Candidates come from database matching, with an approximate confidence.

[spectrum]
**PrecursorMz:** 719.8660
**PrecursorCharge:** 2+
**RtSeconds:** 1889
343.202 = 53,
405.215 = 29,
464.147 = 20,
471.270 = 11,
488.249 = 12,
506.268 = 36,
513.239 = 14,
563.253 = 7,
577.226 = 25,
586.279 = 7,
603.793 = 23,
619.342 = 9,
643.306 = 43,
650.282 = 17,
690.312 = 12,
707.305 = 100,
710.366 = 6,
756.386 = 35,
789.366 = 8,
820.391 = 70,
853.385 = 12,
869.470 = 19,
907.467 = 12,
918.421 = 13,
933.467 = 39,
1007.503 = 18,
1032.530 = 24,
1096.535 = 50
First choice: TIQYLIGSGM(ox)DPK 0.99
Molecular formula: C63H103N15O21S | Calculated mass: 1437.7174 Da | Mass error: +0.1 ppm | Matched intensity: 75% | Backbone bonds with an ion: 6 of 12
Annotation:
343.202	b3
405.215	int(IQY)
488.249	b4-H2O
506.268	b4
563.253	y5
603.793	y11-H2O²⁺
619.342	b5
643.306	y7-CH4SO
650.282	y6
707.305	y7
756.386	y8-CH4SO
820.391	y8
869.470	y9-CH4SO
933.467	y9
1096.535	y10

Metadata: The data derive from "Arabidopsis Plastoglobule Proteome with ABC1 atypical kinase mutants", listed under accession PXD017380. Taxonomy: Arabidopsis thaliana. Conditions of this sample: strain: Col-0; time: 2.5 weeks growth; medium: soil, 16 hour photoperiod. For digestion, trypsin was used. The mass spectrometer used for acquisition was Q Exactive.